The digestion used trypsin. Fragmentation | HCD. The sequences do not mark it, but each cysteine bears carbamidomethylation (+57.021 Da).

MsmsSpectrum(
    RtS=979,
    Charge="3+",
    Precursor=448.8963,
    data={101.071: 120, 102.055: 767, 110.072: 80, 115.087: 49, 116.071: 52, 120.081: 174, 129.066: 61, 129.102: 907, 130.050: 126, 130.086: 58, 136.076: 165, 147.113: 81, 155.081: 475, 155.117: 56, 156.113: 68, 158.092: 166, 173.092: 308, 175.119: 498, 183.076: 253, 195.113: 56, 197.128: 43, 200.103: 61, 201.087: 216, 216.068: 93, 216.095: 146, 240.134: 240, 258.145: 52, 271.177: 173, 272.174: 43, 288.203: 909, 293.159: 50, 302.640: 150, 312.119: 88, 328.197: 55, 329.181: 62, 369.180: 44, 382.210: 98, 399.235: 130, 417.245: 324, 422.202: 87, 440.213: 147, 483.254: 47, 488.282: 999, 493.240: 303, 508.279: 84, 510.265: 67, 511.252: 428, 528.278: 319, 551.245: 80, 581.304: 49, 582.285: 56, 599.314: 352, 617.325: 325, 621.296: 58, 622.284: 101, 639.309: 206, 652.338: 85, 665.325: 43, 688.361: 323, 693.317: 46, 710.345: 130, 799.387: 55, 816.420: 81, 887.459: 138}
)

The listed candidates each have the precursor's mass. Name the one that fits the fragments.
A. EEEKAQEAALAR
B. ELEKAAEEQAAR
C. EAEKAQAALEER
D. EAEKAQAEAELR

Candidate D.

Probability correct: 0.99
Peaks accounted for:
  488.282 y4
  288.203 y2
  102.055 a1
  175.119 y1
  511.252 b5-H2O
  599.314 y5-H2O
  617.325 y5
  417.245 y3
  688.361 y6
  173.092 a2
  183.076 b2-H2O
  240.134 int EK-H2O
  201.087 b2
  639.309 b6-H2O
  271.177 y2-NH3
  158.092 y1-NH3
  440.213 b4-H2O
  887.459 y8
  399.235 y3-H2O
  710.345 b7-H2O
  101.071 imm Q
  312.119 b3-H2O
  508.279 y9++
  816.420 y7
  329.181 int AEK
  200.103 int AQ
  328.197 int KAQ
  799.387 y7-NH3
  258.145 int EK